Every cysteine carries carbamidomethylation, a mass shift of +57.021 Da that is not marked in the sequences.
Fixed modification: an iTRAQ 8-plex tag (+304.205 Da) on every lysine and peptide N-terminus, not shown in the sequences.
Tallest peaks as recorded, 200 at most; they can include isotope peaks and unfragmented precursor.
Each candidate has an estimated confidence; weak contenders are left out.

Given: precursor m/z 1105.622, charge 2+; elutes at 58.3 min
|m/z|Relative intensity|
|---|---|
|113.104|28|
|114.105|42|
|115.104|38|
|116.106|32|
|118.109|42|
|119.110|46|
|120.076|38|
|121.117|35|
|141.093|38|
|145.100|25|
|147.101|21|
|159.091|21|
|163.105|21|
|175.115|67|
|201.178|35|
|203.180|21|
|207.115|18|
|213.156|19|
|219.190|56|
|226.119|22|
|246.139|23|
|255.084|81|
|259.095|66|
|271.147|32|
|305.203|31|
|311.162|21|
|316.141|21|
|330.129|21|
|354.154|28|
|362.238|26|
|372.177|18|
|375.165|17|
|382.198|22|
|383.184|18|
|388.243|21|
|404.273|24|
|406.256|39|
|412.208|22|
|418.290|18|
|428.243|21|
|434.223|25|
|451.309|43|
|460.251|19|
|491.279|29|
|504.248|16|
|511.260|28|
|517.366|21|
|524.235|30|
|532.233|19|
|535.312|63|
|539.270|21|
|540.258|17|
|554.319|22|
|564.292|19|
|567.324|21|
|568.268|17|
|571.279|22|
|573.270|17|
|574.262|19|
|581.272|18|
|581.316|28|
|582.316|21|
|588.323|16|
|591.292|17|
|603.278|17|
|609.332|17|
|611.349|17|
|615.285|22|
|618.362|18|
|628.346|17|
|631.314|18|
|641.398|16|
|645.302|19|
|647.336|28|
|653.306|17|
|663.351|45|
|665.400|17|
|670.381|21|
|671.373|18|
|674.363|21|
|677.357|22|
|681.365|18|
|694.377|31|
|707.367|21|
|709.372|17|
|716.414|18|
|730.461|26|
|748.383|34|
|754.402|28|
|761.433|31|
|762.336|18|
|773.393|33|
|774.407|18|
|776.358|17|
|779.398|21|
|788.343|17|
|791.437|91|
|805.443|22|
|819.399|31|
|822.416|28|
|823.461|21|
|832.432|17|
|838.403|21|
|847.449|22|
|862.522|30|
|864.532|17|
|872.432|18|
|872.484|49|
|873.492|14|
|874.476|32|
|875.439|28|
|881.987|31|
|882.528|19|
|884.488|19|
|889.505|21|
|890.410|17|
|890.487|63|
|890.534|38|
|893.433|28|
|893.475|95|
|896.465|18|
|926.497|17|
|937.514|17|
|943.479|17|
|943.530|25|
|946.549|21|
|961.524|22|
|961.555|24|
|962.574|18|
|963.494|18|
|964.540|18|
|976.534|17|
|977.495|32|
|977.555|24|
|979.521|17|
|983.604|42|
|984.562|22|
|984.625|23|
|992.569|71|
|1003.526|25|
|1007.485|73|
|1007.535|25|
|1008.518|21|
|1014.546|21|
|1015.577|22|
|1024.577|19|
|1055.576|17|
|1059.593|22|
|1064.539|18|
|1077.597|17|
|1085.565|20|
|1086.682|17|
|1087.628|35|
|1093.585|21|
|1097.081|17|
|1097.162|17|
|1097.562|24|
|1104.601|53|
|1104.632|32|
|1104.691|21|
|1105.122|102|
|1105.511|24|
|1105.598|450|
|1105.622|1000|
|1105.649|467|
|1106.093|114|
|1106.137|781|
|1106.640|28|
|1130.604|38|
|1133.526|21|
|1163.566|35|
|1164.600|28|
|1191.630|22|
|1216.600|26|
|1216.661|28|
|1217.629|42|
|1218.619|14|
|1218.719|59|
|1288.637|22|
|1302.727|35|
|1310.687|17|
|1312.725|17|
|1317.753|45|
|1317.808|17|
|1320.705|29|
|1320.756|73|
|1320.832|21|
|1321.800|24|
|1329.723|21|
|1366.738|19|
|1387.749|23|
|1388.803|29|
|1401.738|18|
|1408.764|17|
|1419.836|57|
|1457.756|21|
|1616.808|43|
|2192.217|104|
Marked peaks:
  113.10 reporter
  114.11 reporter
  115.10 reporter
  116.11 reporter
  118.11 reporter
  119.11 reporter
  121.12 reporter
  406.26 b1
  434.22 y3
  535.31 b2
  663.35 b3
  677.36 y5-NH3
  694.38 y5
  774.41 b4-NH3
  791.44 b4
  822.42 y6
  872.48 b5-H2O
  873.49 b5-H2O M+1
  890.49 b5
  893.48 y7
  1097.08 precursor-NH3^2
  1105.60 precursor^2
  1106.09 precursor^2 M+1
  1216.66 y10-NH3
  1302.73 y11-H2O
  1317.75 b9
  1320.71 y11
Shortlist:
1. TEQQVSQLVAQLFQMR | firm
Modifications: only the fixed ones | Formula: C89[13C]7H160N27[15N]O29S | Theoretical neutral mass: 2209.1832 Da | Explained intensity: 19% | Bond coverage: 9 of 15 | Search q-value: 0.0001 | Observed mass: 2209.229 Da

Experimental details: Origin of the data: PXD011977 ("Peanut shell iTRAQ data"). Biological source: Arachis hypogaea. Sample details: run type: fraction series; material: shell; extract: high-pH reversed-phase peptide fraction; itraq channels: mixed treatment conditions. Enzyme used for proteolysis: trypsin. Data acquired on TripleTOF 5600.